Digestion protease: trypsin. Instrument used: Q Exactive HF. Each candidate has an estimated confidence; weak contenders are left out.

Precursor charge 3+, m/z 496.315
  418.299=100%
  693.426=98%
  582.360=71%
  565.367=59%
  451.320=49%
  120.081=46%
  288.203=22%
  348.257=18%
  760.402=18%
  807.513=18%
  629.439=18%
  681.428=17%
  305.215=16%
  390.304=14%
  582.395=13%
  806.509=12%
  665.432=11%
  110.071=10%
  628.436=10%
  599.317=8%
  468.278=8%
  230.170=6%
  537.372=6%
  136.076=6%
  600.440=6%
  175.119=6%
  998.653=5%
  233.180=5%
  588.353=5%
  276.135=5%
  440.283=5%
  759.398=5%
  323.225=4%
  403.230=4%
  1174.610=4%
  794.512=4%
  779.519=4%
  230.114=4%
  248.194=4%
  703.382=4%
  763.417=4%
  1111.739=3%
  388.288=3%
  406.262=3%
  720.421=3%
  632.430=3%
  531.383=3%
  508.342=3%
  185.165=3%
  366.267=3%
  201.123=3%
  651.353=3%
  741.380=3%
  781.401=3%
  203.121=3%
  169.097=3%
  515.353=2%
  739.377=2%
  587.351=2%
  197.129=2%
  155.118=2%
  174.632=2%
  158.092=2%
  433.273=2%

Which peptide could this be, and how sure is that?
[TMTpro]-LFQLVMK[TMTpro] (confident)

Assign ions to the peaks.
imm(F) = 120.081, internal FQ = 276.135, intact tag = 305.215, a1 = 390.304, b1 = 418.299, y1 = 451.320, a2 = 537.372, b2 = 565.367, y2 = 582.360, a3 = 665.432, y3 = 681.428, b3 = 693.426, y4 = 794.512, b4 = 806.509
Probable co-eluting peptide: [TMTpro]-LPLVGDAIDLR (3+, m/z 495.97): y1 = 175.119, y2 = 288.203, y3 = 403.230, b2 = 515.353, y5 = 587.351, b3 = 628.436, y7 = 759.398